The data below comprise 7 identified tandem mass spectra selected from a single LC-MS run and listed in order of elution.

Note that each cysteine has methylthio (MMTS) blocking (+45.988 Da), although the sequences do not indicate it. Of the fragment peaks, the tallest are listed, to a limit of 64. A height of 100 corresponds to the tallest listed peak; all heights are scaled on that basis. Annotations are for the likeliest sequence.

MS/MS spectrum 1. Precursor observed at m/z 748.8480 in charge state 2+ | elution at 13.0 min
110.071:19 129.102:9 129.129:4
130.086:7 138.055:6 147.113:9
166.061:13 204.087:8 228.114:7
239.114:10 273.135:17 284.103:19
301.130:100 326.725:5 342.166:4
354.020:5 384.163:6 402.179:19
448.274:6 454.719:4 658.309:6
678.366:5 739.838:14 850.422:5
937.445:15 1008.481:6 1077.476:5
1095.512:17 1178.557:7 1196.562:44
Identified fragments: 147.113 is y1, 448.274 is y4, 678.366 is y6, 850.422 is y8, 937.445 is y9, 1008.481 is y10, 1095.512 is y11, 1196.562 is y12, 301.130 is b2, 402.179 is b3, 129.102 is y1-H2O, 130.086 is y1-NH3, 1178.557 is y12-H2O, 658.309 is y13-H2O^2, 384.163 is b3-H2O, 273.135 is a2, 739.838 is parent-H2O^2, 239.114 is HT internal, 110.071 is immonium H
Sequence: YHTSASGDETTSLK
Probability: 99%
Lower-ranked matches: n/a
Backbone bonds with an ion: 8 of 13
From protein: Heat shock protein 83 (LOC103508055, A0A1S3CZA5)
Residues: 455-468

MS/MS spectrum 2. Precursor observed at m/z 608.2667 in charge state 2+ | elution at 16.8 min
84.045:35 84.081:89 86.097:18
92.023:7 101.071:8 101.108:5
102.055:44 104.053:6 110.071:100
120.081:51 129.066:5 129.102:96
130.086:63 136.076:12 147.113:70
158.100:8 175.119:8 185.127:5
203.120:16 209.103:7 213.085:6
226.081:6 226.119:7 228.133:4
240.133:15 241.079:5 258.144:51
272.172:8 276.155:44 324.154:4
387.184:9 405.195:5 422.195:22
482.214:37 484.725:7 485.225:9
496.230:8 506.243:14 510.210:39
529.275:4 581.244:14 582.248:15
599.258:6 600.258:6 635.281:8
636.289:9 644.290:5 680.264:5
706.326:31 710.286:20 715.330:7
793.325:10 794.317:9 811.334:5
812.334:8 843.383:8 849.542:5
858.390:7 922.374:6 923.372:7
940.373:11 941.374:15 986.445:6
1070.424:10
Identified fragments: 147.113 is y1, 276.155 is y2, 405.195 is y3, 506.243 is y4, 635.281 is y5, 706.326 is y6, 843.383 is y7, 422.195 is y7^2, 226.081 is b2, 510.210 is b4, 581.244 is b5, 710.286 is b6, 811.334 is b7, 940.373 is b8, 129.102 is y1-H2O, 130.086 is y1-NH3, 258.144 is y2-H2O, 387.184 is y3-H2O, 793.325 is b7-H2O, 794.317 is b7-NH3, 922.374 is b8-H2O, 84.045 is a1, 482.214 is a4, 599.258 is parent-H2O^2, 209.103 is HA internal, 84.081 is immonium K-NH3, 101.071 is immonium Q, 101.108 is immonium K, 102.055 is immonium E, 110.071 is immonium H, 120.081 is immonium F
Sequence: (pyro)-QNFHAETEEK
Probability: 99%
Lower-ranked matches: n/a
Backbone bonds with an ion: 8 of 9
From protein: Ferritin (LOC103517804, A0A1S3DFX4)
Residues: 8-17

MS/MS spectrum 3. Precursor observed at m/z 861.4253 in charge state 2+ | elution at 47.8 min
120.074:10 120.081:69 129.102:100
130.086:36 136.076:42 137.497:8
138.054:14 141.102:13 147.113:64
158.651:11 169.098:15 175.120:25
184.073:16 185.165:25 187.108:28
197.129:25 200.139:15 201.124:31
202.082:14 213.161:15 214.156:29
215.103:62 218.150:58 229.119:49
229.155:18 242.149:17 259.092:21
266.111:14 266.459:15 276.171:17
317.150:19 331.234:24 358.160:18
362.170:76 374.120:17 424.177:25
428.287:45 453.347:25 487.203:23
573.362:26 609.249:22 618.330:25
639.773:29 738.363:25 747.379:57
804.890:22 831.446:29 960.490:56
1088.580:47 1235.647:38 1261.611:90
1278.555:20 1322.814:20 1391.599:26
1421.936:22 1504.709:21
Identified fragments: 147.113 is y1, 218.150 is y2, 331.234 is y3, 573.362 is y5, 831.446 is y7, 960.490 is y8, 1088.580 is y9, 1235.647 is y10, 618.330 is y10^2, 747.379 is y12^2, 804.890 is y13^2, 229.119 is b2, 358.160 is b3, 487.203 is b4, 639.773 is b10^2, 1504.709 is b12, 129.102 is y1-H2O, 130.086 is y1-NH3, 200.139 is y2-H2O, 738.363 is y12-H2O^2, 201.124 is a2, 259.092 is EE internal, 276.171 is FK internal, 374.120 is DEE internal, 120.081 is immonium F
Sequence: LDEEFKEEEELLAK
Probability: 99%
Lower-ranked matches: n/a
Backbone bonds with an ion: 12 of 13
From protein: Sarcalumenin (LOC103507509, A0A1S3CY59)
Residues: 350-363

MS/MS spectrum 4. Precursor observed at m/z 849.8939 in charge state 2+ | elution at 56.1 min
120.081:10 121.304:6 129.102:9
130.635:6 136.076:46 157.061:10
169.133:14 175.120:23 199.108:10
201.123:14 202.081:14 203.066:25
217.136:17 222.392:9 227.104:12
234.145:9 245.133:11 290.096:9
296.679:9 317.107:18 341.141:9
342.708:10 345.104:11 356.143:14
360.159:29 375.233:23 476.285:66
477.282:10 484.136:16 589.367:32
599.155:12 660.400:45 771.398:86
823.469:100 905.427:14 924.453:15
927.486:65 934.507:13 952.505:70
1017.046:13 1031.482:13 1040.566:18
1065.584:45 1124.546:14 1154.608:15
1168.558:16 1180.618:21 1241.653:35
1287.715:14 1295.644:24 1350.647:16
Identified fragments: 175.120 is y1, 375.233 is y3, 476.285 is y4, 589.367 is y5, 660.400 is y6, 823.469 is y7, 952.505 is y8, 1065.584 is y9, 1180.618 is y10, 1295.644 is y11, 203.066 is b2, 290.096 is b3, 934.507 is y8-H2O, 201.123 is SI internal, 202.081 is SN internal, 317.107 is DSN internal, 345.104 is NDD internal, 136.076 is immonium Y
Sequence: SDSNDDLEYAITSIR
Probability: 99%
Lower-ranked matches: n/a
Backbone bonds with an ion: 12 of 14
From protein: Isocitrate dehydrogenase [NAD] subunit gamma, mitochondrial-like isoform X1 (LOC103516741, A0A1S4EKI7)
Residues: 84-98

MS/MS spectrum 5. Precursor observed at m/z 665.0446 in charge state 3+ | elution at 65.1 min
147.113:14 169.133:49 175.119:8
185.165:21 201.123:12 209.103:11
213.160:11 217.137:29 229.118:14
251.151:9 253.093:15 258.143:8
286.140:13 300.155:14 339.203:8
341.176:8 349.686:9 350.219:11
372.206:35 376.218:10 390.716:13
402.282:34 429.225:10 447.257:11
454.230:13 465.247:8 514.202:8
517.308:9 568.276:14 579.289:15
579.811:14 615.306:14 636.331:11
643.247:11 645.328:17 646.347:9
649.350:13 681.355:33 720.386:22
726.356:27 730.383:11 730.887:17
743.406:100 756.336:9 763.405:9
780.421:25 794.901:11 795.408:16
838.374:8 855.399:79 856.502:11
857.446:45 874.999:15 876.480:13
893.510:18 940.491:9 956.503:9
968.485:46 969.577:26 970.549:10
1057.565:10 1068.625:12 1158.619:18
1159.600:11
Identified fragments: 147.113 is y1, 402.282 is y3, 517.308 is y4, 646.347 is y5, 743.406 is y6, 372.206 is y6^2, 969.577 is y8, 874.999 is y16^2, 217.137 is a2, 286.140 is GLD internal, 339.203 is PAGL internal, 454.230 is PAGLD internal, 568.276 is PAGLDN internal
Sequence: LMPAGLDNLVLIPEDVRK
Probability: 99%
Lower-ranked matches: n/a
Backbone bonds with an ion: 7 of 17
From protein: Protein hu-li tai shao (LOC103507470, A0A3Q0IUT6)
Residues: 278-295
Likely also present: VIHDNFEIVEGLMTTVHATTATQK/4 at m/z 664.59, with 213.160 is b2, 350.219 is b3, 376.218 is y3, 447.257 is y4, 465.247 is b4, 579.289 is b5, 649.350 is y6, 720.386 is y7, 726.356 is b6, 855.399 is b7, 857.446 is y8, 968.485 is b8, 1057.565 is y10

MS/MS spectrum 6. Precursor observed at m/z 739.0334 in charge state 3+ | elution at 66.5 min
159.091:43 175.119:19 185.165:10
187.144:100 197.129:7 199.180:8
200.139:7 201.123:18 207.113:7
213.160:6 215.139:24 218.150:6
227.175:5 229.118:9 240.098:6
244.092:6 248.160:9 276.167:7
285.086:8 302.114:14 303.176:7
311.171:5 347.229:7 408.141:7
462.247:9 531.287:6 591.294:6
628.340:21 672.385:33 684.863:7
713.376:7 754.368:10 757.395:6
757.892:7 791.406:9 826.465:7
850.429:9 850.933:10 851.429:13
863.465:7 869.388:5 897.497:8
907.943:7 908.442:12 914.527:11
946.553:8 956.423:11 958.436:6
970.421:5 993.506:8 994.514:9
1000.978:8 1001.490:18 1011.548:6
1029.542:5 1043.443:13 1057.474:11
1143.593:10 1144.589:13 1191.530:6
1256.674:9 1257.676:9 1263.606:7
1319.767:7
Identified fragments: 175.119 is y1, 276.167 is y2, 462.247 is y3, 672.385 is y5, 914.527 is y7, 1029.542 is y8, 1143.593 is y9, 1256.674 is y10, 757.395 is y12^2, 850.429 is y13^2, 907.943 is y14^2, 1000.978 is y15^2, 215.139 is b2, 897.497 is y7-NH3, 1011.548 is y8-H2O, 197.129 is b2-H2O, 187.144 is a2, 302.114 is WD internal, 159.091 is immonium W, 757.892 is y12^2 iso1, 850.933 is y13^2 iso1, 851.429 is y13^2 iso2, 908.442 is y14^2 iso1, 1144.589 is y9 iso1, 1257.676 is y10 iso1
Sequence: TIWDWEQLNDNKPIWTR
Probability: 99%
Lower-ranked matches: n/a
Backbone bonds with an ion: 12 of 16
From protein: Heat shock protein 83 (LOC103511108, A0A1S4EDP9)
Residues: 335-351

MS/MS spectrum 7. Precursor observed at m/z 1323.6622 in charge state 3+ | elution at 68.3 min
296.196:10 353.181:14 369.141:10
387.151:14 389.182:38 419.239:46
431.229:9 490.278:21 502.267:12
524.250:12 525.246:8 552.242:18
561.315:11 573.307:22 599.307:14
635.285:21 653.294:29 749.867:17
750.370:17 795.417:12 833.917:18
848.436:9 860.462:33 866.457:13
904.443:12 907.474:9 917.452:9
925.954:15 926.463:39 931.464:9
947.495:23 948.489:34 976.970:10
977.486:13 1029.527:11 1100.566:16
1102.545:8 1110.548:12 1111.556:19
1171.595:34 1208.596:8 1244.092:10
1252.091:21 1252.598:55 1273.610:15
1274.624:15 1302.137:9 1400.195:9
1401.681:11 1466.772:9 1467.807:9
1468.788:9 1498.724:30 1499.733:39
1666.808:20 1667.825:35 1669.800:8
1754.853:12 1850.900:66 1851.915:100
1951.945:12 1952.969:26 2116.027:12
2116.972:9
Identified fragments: 419.239 is y3, 490.278 is y4, 561.315 is y5, 860.462 is y8, 947.495 is y9, 1110.548 is y10, 1273.610 is y11, 1401.681 is y12, 1498.724 is y13, 749.867 is y13^2, 1666.808 is y15, 833.917 is y15^2, 1850.900 is y17, 925.954 is y17^2, 1951.945 is y18, 1252.091 is y22^2, 599.307 is b5, 795.417 is b7, 866.457 is b8, 1029.527 is b9, 1100.566 is b10, 1171.595 is b11, 1466.772 is b14, 917.452 is y17-NH3^2, 848.436 is b8-H2O, 296.196 is PVV internal, 353.181 is PSPA internal, 369.141 is EEQ-H2O internal, 387.151 is EEQ internal, 389.182 is PQY internal, 431.229 is PVAY internal, 502.267 is PVAYA internal, 552.242 is PQYY internal, 653.294 is PQYYT internal, 750.370 is y13^2 iso1, 1252.598 is y22^2 iso1, 1274.624 is y11 iso1, 1499.733 is y13 iso1, 1667.825 is y15 iso1, 1851.915 is y17 iso1
Sequence: LVEEQPVAYAAPVVPQYYTPSPAPQYYSPTTAAPFR
Probability: 99%
Lower-ranked matches: n/a
Backbone bonds with an ion: 19 of 35
From protein: Endocuticle structural glycoprotein SgAbd-2-like isoform X1 (LOC103512170, A0A1S4EFG5)
Residues: 136-171

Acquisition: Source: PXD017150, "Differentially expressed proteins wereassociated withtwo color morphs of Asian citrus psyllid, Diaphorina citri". Sample: Diaphorina citri. enzyme=trypsin. MS instrument: Q Exactive.